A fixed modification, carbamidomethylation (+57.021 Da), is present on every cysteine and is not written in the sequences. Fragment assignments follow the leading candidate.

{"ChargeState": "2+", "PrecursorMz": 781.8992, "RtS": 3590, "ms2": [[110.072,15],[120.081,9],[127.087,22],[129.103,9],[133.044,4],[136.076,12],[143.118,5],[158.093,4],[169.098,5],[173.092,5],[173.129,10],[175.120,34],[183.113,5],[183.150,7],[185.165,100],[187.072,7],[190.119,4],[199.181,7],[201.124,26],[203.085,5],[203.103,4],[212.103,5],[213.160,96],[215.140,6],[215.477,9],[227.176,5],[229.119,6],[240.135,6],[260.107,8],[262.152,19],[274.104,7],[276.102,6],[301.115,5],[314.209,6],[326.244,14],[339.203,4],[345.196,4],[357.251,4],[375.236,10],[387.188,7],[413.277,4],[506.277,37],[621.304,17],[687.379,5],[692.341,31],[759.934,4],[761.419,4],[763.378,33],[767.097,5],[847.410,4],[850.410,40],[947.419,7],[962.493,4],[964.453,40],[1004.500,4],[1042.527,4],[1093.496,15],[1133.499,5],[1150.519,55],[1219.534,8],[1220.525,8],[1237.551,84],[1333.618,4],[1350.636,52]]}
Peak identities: 175.120 [y1], 262.152 [y2], 375.236 [y3], 506.277 [y4], 621.304 [y5], 692.341 [y6], 763.378 [y7], 850.410 [y8], 964.453 [y9], 1093.496 [y10], 1150.519 [y11], 1237.551 [y12], 1350.636 [y13], 213.160 [b2], 326.244 [b3], 413.277 [b4], 158.093 [y1-NH3], 947.419 [y9-NH3], 1133.499 [y11-NH3], 1219.534 [y12-H2O], 1220.525 [y12-NH3], 1333.618 [y13-NH3], 185.165 [a2], 173.129 [int LS-CO], 183.113 [int LS-H2O], 187.072 [int GE], 199.181 [int IL-CO], 201.124 [int LS], 227.176 [int IL], 274.104 [int SGE], 301.115 [int GEN], 314.209 [int ILS], 387.188 [int LSGE]
What it could be: {"VILSGENSAADMISR": "secure"}
Modifications: none
Elemental formula: C64H111N19O24S
Error: +4.4 ppm
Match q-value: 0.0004
Observed mass: 1561.784 Da
Stretches of unproven order: V1-I2

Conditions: The sample analysed here came from Methanococcus maripaludis. Sample conditions: strain: JJ (DSM 2067); genome: CP026606; material: cells; medium: McSe medium. The proteins had been digested by trypsin. The instrument in this experiment was Q Exactive; ions were fragmented by HCD.